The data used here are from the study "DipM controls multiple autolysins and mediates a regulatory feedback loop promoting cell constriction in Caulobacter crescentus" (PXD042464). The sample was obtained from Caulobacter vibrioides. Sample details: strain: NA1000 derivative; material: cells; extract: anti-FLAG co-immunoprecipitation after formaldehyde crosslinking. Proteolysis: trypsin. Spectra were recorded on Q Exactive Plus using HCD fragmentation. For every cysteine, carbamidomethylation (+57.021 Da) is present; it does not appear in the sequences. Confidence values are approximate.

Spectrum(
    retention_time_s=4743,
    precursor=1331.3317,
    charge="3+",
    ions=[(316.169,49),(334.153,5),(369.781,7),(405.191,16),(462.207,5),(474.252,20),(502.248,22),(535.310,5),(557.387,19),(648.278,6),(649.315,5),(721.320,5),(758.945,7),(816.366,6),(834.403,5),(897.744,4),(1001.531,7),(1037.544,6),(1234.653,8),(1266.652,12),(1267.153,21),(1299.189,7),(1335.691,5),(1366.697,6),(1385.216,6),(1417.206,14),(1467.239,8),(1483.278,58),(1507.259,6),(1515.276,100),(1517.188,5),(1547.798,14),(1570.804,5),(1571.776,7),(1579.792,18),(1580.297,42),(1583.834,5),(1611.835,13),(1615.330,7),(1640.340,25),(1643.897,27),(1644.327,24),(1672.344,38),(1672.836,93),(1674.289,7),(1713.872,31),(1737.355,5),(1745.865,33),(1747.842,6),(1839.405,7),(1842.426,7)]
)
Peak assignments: 316.169 (b3), 334.153 (int(WF)), 405.191 (int(AWF)), 474.252 (a4), 502.248 (b4), 535.310 (y9^2), 557.387 (y4), 649.315 (b5), 834.403 (b8), 1001.531 (y18^2), 1234.653 (y24-CH4SO^2), 1266.652 (y24^2), 1267.153 (y24^2+i), 1366.697 (y26^2), 1385.216 (y27-CH4SO^2), 1417.206 (y27^2), 1483.278 (y29-CH4SO^2), 1515.276 (y29^2), 1547.798 (y30-CH4SO^2), 1570.804 (y30-H2O^2), 1579.792 (y30^2), 1580.297 (y30^2+i), 1615.330 (y31^2), 1640.340 (y33-CH4SO^2), 1672.344 (y33^2), 1672.836 (y33^2+i), 1713.872 (y34-CH4SO^2), 1737.355 (y34-NH3^2), 1745.865 (y34^2)
Likeliest peptide: MIAWFGGAEPVTAEGAM(ox)ALASAYQAIGQNPQATDLIRR
Match confidence: fairly high
Modified residues: oxidation on M17
Elemental formula: C175H275N49O54S2
Precursor mass error: +0.3 ppm
Matched intensity: 79%
Cleavages seen: 12 of 37
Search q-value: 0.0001
Order not shown by the fragments: M1-A3, P10-V11, A13-E14, G15-A20, S21-N29, P30-D34, L35-R38